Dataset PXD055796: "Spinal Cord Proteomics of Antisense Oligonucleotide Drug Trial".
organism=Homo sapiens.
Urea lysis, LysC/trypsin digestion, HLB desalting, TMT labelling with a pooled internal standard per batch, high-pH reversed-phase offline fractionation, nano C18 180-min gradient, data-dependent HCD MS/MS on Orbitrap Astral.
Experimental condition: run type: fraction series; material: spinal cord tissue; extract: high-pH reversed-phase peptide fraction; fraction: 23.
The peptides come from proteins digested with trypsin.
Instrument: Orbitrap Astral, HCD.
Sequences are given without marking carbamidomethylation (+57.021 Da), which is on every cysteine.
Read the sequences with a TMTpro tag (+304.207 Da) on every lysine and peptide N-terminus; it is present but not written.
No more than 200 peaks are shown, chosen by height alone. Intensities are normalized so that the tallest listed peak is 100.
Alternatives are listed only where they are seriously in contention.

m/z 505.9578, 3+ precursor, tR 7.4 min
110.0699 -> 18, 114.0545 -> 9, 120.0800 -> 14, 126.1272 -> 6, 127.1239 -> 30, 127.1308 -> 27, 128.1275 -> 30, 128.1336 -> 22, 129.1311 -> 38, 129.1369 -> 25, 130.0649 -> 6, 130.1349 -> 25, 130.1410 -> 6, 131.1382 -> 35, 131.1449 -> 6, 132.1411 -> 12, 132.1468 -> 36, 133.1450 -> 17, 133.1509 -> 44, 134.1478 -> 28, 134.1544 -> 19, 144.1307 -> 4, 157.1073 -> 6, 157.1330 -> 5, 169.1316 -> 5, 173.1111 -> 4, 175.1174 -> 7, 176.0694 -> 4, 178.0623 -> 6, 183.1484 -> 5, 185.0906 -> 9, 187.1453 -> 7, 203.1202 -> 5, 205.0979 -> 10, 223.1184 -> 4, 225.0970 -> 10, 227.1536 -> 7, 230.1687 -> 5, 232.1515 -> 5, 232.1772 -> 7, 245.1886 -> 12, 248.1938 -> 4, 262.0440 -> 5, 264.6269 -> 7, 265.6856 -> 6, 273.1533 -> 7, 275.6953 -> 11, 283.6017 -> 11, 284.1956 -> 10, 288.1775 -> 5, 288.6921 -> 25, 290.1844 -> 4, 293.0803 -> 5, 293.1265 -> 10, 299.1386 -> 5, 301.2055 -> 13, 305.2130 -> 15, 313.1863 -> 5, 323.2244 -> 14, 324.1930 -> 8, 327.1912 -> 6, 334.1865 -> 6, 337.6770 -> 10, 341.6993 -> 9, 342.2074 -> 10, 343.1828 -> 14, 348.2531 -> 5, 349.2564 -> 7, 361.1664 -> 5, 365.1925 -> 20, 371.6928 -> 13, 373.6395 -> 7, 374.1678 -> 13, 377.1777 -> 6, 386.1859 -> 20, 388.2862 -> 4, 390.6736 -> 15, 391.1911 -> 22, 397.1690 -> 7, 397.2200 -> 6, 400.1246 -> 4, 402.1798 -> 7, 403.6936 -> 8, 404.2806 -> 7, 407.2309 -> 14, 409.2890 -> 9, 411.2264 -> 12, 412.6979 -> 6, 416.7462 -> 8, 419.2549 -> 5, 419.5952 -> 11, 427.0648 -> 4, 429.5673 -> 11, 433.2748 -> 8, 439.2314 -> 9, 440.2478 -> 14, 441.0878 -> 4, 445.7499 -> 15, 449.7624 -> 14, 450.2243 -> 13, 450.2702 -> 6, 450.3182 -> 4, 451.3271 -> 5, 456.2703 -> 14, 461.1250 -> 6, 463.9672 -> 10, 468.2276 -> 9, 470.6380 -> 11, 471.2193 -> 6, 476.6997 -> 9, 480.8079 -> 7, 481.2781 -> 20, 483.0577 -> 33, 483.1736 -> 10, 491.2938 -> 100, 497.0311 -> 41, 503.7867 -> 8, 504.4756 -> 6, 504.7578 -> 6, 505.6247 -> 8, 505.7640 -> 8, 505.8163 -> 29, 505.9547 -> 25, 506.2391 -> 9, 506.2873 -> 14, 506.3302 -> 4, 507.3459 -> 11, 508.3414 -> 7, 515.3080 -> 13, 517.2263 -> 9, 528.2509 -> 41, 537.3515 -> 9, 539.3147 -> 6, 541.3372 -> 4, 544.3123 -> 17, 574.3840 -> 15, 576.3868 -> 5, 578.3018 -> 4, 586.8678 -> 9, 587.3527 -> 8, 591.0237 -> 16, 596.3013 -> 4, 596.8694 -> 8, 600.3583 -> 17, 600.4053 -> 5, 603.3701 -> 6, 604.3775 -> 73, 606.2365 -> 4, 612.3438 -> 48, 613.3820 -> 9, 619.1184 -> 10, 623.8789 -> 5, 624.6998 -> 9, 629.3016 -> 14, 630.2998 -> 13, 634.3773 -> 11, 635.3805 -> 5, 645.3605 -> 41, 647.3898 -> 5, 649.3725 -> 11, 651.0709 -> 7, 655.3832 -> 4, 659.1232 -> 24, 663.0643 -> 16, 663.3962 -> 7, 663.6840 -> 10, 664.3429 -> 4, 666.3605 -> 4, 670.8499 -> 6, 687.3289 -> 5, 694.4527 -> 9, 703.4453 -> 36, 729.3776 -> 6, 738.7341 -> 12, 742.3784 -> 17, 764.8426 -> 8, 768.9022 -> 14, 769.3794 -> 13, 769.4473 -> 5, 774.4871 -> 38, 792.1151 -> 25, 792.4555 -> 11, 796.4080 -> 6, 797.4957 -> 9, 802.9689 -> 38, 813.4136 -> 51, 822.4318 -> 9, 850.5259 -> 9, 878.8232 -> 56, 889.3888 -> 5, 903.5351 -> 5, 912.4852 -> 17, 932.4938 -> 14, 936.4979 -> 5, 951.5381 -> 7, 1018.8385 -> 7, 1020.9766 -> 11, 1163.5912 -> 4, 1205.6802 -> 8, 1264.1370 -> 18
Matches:
- WIVALTHSER (99%)
PTMs: only the fixed ones
Mass error: -0.9 ppm
Backbone bonds with an ion: 8 of 9
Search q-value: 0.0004
Source protein: Rho guanine nucleotide exchange factor 16 (ARHGEF16, Q5VV41)
Protein positions: 611-620
Observed mass: 1514.852 Da
Annotated peaks:
175.1174: y1
391.1911: y3
528.2509: y4
264.6269: y4++
629.3016: y5
742.3784: y6
371.6928: y6++
813.4136: y7
912.4852: y8
491.2938: b1
604.3775: b2
703.4453: b3
774.4871: b4
157.1073: y1-H2O
374.1678: y3-NH3
796.4080: y7-NH3
576.3868: a2
505.9547: precursor+++
284.1956: IVA internal
439.2314: LTHS internal
110.0699: immonium H
305.2130: intact tag
126.1272: reporter ion
127.1239: reporter ion
127.1308: reporter ion
128.1275: reporter ion
128.1336: reporter ion
129.1311: reporter ion
129.1369: reporter ion
130.1349: reporter ion
130.1410: reporter ion
131.1382: reporter ion
131.1449: reporter ion
132.1411: reporter ion
132.1468: reporter ion
133.1450: reporter ion
133.1509: reporter ion
134.1478: reporter ion
134.1544: reporter ion
506.2873: precursor+++ 13C